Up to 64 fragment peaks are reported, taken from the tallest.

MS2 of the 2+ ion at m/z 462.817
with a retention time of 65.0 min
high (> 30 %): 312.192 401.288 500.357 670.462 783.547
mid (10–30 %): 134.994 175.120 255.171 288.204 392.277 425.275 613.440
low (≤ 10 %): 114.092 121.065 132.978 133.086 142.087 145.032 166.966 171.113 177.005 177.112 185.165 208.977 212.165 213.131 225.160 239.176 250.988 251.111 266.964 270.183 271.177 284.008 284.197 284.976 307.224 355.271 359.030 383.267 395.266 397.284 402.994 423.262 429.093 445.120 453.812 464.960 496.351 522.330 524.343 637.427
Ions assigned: {"114.092": "a1", "142.087": "b1", "171.113": "int(LG)", "175.120": "y1", "255.171": "b2", "270.183": "int(GLV)", "271.177": "y2-NH3", "284.197": "a3", "288.204": "y2", "307.224": "y5 2+", "312.192": "b3", "383.267": "int(LGLV)", "392.277": "y7 2+", "397.284": "a4", "401.288": "y3", "425.275": "b4", "453.812": "precursor-H2O 2+", "496.351": "a5", "500.357": "y4", "524.343": "b5", "613.440": "y5", "637.427": "b6", "670.462": "y6", "783.547": "y7"}
Call: [+42.0106]-VLGLVLLR - very high
PTMs: acetylation on the N-terminus
Matched intensity: 82%
Order not shown by the fragments: none

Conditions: In terms of species, the sample is from Homo sapiens. The peptides come from proteins digested with trypsin. How were the ions fragmented? By HCD.